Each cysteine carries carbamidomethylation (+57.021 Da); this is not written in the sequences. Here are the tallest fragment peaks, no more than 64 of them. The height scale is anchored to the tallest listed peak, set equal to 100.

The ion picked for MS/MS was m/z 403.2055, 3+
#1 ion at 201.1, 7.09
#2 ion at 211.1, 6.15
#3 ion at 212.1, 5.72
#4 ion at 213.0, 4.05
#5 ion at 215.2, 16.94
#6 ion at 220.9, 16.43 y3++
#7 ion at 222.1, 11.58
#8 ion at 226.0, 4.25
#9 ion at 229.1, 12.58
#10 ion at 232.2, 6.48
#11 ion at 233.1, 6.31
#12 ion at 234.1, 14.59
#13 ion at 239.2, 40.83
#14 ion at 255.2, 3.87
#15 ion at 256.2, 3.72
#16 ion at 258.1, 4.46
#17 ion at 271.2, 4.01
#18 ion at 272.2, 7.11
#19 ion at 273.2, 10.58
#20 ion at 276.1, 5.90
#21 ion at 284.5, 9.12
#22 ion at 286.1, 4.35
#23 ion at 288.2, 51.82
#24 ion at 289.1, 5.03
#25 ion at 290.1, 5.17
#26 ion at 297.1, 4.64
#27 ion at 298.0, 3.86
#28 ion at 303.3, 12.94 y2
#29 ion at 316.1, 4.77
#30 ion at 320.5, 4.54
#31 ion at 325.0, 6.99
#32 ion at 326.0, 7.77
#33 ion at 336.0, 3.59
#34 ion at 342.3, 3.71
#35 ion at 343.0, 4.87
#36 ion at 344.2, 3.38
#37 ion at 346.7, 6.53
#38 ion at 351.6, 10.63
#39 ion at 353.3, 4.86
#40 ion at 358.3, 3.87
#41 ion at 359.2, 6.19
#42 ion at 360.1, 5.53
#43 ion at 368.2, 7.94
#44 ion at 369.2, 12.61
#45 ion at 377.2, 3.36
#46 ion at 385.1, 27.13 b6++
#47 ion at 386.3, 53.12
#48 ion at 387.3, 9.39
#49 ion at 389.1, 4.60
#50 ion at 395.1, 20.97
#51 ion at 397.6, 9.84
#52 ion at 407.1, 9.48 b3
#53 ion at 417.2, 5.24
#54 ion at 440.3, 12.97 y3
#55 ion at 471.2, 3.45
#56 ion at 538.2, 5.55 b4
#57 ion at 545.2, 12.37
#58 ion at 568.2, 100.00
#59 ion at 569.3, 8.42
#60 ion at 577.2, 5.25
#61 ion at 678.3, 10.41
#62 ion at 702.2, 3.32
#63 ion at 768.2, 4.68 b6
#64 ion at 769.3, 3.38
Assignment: RYSMTEHKR, fairly confident, 90%
Modifications: none
Theoretical neutral mass: 1206.5928 Da
Mass error: +1.6 ppm
From protein: NH(3)-dependent NAD(+) synthetase (nadE, P08164)
Residues: 252-260
Order taken from the database: R1-S3, T5-E6, K8-R9

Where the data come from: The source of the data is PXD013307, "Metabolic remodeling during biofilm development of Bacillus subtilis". Sampled organism(s): Bacillus subtilis subsp. subtilis NCIB 3610 = ATCC 6051 = DSM 10. Conditions of this sample: strain: NCIB 3610; material: pellicle biofilm cells; time: 32 h. Proteolysis: trypsin. Fragmented using HCD. The fragment scans are low resolution (about ±0.5 m/z).